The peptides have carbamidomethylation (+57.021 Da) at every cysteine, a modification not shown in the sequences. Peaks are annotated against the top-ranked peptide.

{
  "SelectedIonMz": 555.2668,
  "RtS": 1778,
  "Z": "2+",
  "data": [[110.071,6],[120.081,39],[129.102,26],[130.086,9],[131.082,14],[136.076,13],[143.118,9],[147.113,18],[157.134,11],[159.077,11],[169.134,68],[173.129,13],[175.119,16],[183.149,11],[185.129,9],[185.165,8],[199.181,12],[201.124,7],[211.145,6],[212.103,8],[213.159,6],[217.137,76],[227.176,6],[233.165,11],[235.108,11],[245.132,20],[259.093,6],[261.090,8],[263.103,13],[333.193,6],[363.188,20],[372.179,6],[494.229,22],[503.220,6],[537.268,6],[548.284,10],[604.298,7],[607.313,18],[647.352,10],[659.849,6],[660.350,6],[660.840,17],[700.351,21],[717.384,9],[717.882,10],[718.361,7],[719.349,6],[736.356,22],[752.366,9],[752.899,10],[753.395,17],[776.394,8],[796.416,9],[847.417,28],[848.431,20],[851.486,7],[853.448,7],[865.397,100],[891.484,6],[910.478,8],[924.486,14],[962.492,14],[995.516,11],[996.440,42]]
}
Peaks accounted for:
y1-H2O: 129.102
y1-NH3: 130.086
y1: 147.113
a2: 217.137
b2: 245.132
y3: 363.188
internal-EEI: 372.179
y4: 494.229
b4: 503.220
y5: 607.313
y6: 736.356
y7: 865.397
y8: 996.440
Top hit: LMEEIMSEK
Estimated probability: 0.99
Modified residues: none
Calculated monoisotopic mass: 1108.5144 Da
Error: +4.2 ppm
Intensity explained: 39%
Bonds covered: 7 of 8
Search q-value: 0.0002
Source protein: Probable ATP-dependent RNA helicase DDX5 (DDX5, P17844)
Location: 332-340
Organism: Homo sapiens
Neutral mass: 1108.519 Da
Stretches of unproven order: S7-E8

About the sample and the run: Species of origin: Homo sapiens. Recorded for this sample: strain: HEK-293T; material: cells; genotype: Flag-CDK4 overexpression; treatment: anti-Flag immunoprecipitation; time: 48 h after transfection; extract: Flag M2-agarose pull-down, SDS-PAGE. The digest was prepared with trypsin. The fragmentation method was HCD, and the measurements were made on Orbitrap Fusion Lumos.